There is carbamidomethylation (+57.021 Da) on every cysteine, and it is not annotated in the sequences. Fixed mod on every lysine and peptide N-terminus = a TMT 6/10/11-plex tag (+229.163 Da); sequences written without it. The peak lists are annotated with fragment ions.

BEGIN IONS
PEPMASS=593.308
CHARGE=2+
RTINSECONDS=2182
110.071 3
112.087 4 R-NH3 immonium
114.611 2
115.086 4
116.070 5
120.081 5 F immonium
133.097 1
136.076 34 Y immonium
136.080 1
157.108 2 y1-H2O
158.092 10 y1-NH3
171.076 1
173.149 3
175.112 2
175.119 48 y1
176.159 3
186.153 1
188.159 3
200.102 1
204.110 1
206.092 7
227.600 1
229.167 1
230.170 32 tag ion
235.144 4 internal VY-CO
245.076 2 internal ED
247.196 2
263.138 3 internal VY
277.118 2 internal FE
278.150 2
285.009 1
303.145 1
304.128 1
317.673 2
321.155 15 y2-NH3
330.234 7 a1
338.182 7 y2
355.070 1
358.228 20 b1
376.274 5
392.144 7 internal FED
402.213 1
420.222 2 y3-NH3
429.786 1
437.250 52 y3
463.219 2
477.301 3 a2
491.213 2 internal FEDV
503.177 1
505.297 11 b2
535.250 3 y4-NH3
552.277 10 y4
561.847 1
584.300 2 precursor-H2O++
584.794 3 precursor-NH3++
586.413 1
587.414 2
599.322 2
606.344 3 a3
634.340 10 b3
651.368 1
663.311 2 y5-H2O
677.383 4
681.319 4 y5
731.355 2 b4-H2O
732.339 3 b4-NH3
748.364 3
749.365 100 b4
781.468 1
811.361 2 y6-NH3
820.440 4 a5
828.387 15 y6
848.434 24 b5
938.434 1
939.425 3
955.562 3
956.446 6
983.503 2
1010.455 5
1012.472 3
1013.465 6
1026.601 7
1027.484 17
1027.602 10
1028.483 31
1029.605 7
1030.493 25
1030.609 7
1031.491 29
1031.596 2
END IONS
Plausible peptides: {"QFEDVYR": 0.99}
Mods: only the fixed ones
Molecular formula: C51[13C]4H81N12[15N]O16
Intensity explained: 66%
Bonds covered: 6 of 6
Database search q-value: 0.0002
Observed mass: 1184.601 Da
Order not shown by the fragments: none

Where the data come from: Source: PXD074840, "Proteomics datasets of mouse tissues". The biological material was derived from Mus musculus. The sample: strain: C57BL/6N; sex: male and female mixed in TMT set. The proteins had been digested by trypsin. These are HCD spectra acquired on Orbitrap Exploris 240.